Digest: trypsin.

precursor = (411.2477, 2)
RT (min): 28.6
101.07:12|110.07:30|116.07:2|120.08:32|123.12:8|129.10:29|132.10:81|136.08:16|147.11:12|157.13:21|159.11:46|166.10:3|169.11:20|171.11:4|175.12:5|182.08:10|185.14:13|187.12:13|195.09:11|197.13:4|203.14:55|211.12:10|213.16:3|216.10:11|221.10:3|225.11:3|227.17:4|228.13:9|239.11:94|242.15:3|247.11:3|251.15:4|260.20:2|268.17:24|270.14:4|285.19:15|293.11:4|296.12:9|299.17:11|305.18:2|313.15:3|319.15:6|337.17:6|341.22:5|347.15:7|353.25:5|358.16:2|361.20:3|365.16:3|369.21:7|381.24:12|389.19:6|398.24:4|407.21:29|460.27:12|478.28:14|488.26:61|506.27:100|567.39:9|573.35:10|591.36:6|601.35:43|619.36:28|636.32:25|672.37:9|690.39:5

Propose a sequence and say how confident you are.
#1 HTPAVIAL [probable, 95%]

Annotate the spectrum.
132.10: y1 +L, 203.14: y2 +A, 239.11: b2 +HT, 407.21: b4 +PA, 506.27: b5 +V, 619.36: b6 +I, 690.39: b7 +A, 221.10: b2-H2O, 389.19: b4-H2O, 488.26: b5-H2O, 601.35: b6-H2O, 672.37: b7-H2O, 478.28: a5, 591.36: a6, 171.11: internal AV, 213.16: internal VI, 268.17: internal PAV, 270.14: internal TPA, 369.21: internal TPAV, 110.07: immonium H

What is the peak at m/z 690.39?
The peak at m/z 690.39 is assigned to b7, which represents the first 7 residues (HTPAVIA), charge 1+.